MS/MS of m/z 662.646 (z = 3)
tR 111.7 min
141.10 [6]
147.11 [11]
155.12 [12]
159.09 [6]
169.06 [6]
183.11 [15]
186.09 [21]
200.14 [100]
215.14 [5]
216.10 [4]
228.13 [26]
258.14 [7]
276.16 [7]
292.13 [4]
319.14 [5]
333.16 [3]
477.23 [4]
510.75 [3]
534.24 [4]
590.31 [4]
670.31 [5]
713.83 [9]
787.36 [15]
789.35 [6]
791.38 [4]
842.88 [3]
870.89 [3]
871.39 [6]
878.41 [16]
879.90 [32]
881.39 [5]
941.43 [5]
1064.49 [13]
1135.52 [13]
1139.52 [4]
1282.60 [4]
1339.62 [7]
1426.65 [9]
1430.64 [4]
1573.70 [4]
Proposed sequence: NIGQFSGFAWSEKEEEK
Assignment confidence: 0.99
Modified residues: none
Molecular formula: C89H128N22O30
Calculated monoisotopic mass: 1984.9167 Da
Share of listed intensity explained: 79%
Bond coverage: 12 of 16
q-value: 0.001
Precursor neutral mass: 1984.916 Da
Order not fixed by the main ion series: N1-I2, G3-Q4, E12-K13
Annotated peaks: 147.11 y1 | 159.09 immonium W | 186.09 internal-GQ | 200.14 a2 | 228.13 b2 | 258.14 y2-H2O | 276.16 y2 | 292.13 internal-FSG | 333.16 internal-GQF | 534.24 y4 | 670.31 y11^2 | 713.83 y12^2 | 787.36 y13^2 | 791.38 y6 | 842.88 y14-NH3^2 | 870.89 y15-H2O^2 | 871.39 y15-NH3^2 | 878.41 y7 | 879.90 y15^2 | 1064.49 y8 | 1135.52 y9 | 1282.60 y10 | 1339.62 y11 | 1426.65 y12 | 1573.70 y13

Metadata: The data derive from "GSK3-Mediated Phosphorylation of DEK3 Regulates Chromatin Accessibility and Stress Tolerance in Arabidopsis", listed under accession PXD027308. Taxon: Arabidopsis thaliana. The study asks how GSK3 (ASKβ/AtSK31)-mediated phosphorylation of the chromatin protein DEK3 at T313 changes nuclear DEK3 protein complexes in Arabidopsis. GFP immunoprecipitations from cross-linked nuclear extracts of seedlings expressing wild-type DEK3-GFP, phospho-null T313A or phospho-mimic T313D DEK3-GFP were compared with untagged Col-0 controls, in three batches. Sample conditions: material: seedling nuclei; time: 10 days old; genotype: DEK3-GFP wild type; treatment: GFP immunoprecipitation; extract: anti-GFP pull-down of cross-linked nuclear extract. The digesting enzyme was trypsin. MS instrument: Q Exactive | fragmentation: HCD.